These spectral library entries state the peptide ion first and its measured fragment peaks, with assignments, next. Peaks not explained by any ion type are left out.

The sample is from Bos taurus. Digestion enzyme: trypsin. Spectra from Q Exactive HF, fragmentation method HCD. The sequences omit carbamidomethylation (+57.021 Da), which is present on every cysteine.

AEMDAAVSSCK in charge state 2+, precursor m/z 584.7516
> 129.102 : 100 y1-H2O
> 130.087 : 20 y1-NH3
> 147.113 : 51 y1
> 173.092 : 40 a2
> 201.087 : 42 b2
> 307.143 : 10 y2
> 481.206 : 28 y4
> 580.276 : 20 y5
> 651.306 : 18 y6
> 722.345 : 21 y7
> 837.376 : 27 y8
> 968.417 : 19 y9
Confidence: high

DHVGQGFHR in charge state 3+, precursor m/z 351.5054
> 110.071 : 92 H immonium
> 112.086 : 13 R-NH3 immonium
> 120.081 : 37 F immonium
> 156.592 : 15 y2^2
> 158.092 : 17 y1-NH3
> 175.119 : 100 y1
> 225.097 : 27 a2
> 230.129 : 9 y3^2
> 235.083 : 9 b2-H2O
> 253.093 : 69 b2
> 312.178 : 50 y2
> 314.153 : 8 y5-NH3^2
> 409.185 : 8 b4
> 459.245 : 18 y3
> 516.265 : 36 y4
> 537.238 : 6 b5
> 684.320 : 16 y6-NH3
> 701.346 : 20 y6
Confidence: high

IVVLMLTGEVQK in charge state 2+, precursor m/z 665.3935
> 129.103 : 37 y1-H2O
> 130.086 : 12 y1-NH3
> 147.113 : 25 y1
> 185.165 : 90 a2
> 213.160 : 100 b2
> 258.148 : 11 y2-NH3
> 275.172 : 13 y2
> 312.229 : 32 b3
> 344.201 : 9 VLM internal
> 374.239 : 16 y3
> 560.308 : 24 y5
> 661.351 : 35 y6
> 774.436 : 28 y7
> 905.470 : 41 y8
> 1018.553 : 24 y9
> 1117.620 : 22 y10
Confidence: high

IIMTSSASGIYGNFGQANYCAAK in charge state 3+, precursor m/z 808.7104
> 120.081 : 57 F immonium
> 129.101 : 26 y1-H2O
> 136.076 : 44 Y immonium
> 147.111 : 27 y1
> 199.181 : 100 a2
> 200.139 : 17 y2-H2O
> 201.123 : 20 y2-NH3
> 216.098 : 18 ASG internal
> 227.176 : 59 b2
> 335.132 : 14 YGN internal
> 449.213 : 23 y4
> 612.275 : 24 y5
> 726.317 : 22 y6
> 780.358 : 24 y14-NH3^2
> 791.385 : 17 b8
> 797.364 : 41 y7
> 852.383 : 15 y16-NH3^2
> 925.428 : 14 y8
> 982.438 : 70 y9
> 1129.501 : 24 y10
> 1300.560 : 24 y12
> 1463.616 : 17 y13
Confidence: high